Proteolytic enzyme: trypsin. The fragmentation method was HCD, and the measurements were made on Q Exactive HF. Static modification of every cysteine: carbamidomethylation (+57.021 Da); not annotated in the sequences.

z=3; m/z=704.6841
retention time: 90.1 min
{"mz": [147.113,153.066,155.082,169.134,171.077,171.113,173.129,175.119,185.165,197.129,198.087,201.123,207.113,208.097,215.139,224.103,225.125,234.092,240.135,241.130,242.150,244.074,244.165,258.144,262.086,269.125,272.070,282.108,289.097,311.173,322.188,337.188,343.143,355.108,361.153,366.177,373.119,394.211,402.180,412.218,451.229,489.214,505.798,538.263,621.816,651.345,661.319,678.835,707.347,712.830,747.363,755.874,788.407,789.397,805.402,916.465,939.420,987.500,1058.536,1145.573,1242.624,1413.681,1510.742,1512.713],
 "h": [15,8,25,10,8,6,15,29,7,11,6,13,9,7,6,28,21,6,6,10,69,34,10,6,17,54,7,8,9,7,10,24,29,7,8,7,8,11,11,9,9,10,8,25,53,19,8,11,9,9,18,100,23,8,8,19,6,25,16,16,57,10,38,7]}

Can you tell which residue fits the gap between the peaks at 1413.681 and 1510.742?
It works out to 97.061, which fits proline (P) (residue mass 97.053).

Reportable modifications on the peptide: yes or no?
No, nothing to report.

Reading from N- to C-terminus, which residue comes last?
It is arginine (R).

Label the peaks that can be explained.
155.082 PG internal
169.134 VP-28 internal
173.129 TV-28 internal
175.119 y1
197.129 VP internal
201.123 TV internal
225.125 b2-17
234.092 CT-28 internal
242.150 b2
244.074 CT-18 internal
262.086 CT internal
269.125 PGN internal
289.097 QC internal
343.143 CTV-18 internal
361.153 CTV internal
366.177 PGNP internal
402.180 b3
451.229 y3
489.214 QCTV internal
538.263 y4
621.816 y11^2+
651.345 y5
678.835 y12^2+
707.347 y13^2+
747.363 y14-17^2+
755.874 y14^2+
788.407 y6
805.402 y15^2+
916.465 y7
987.500 y8
1058.536 y9
1145.573 y10
1242.624 y11
1413.681 y13
1510.742 y14

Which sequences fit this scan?
IQCTVPGNPSAAQHLSFER
Certainty: secure, 99%
Lower-ranked matches: nothing close

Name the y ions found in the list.
y1, y3, y4, y5, y6, y7, y8, y9, y10, y11, y12, y13, y14 and y15.

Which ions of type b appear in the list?
b2 and b3.